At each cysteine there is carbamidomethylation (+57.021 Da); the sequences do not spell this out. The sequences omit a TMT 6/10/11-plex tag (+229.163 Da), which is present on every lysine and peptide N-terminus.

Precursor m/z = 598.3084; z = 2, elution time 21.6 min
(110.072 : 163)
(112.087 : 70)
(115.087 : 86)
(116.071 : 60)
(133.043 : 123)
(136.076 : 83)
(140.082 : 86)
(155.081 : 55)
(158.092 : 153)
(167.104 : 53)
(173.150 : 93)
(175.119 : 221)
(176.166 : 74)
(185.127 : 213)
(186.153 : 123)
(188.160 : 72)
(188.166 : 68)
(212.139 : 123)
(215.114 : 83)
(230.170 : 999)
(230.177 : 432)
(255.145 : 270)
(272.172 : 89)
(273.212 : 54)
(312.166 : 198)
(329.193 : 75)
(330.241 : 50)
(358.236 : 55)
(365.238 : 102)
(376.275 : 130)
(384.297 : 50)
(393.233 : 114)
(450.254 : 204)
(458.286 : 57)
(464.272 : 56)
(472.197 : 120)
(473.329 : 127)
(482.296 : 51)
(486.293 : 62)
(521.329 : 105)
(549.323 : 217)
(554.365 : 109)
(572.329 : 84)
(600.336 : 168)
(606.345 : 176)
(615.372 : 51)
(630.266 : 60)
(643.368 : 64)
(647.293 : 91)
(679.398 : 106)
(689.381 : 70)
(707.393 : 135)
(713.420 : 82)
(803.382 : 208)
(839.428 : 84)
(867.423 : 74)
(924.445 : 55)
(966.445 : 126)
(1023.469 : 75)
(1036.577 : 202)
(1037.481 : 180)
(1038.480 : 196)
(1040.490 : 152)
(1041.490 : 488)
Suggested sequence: YGVGTCGPR (99%)
Modified residues: only the fixed ones; Formula: C48[13C]4H83N14[15N]O15S; Matched intensity: 49%; Backbone bonds with an ion: 8 of 8; Neutral mass: 1194.602 Da; Residues whose order the peaks leave open: none
Matched peaks: 230.170 is cleaved tag, 255.145 is y2-NH3, 175.119 is y1, 549.323 is b3, 803.382 is y8, 450.254 is b2, 312.166 is y3-NH3, 606.345 is b4, 158.092 is y1-NH3, 707.393 is b5, 133.043 is immonium C(cam), 472.197 is y4-NH3, 393.233 is b1, 679.398 is a5, 521.329 is a3, 365.238 is a1, 647.293 is y6, 272.172 is y2, 839.428 is a6, 136.076 is immonium Y, 329.193 is y3, 867.423 is b6, 112.087 is immonium R-NH3, 689.381 is b5-H2O, 630.266 is y6-NH3, 924.445 is b7

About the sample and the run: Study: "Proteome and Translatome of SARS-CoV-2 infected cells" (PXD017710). Sample source (organism): Homo sapiens. The sample: run type: fraction series; material: cells; fraction: 3. Digestion of the proteins employed trypsin. These are HCD spectra acquired on Q Exactive HF.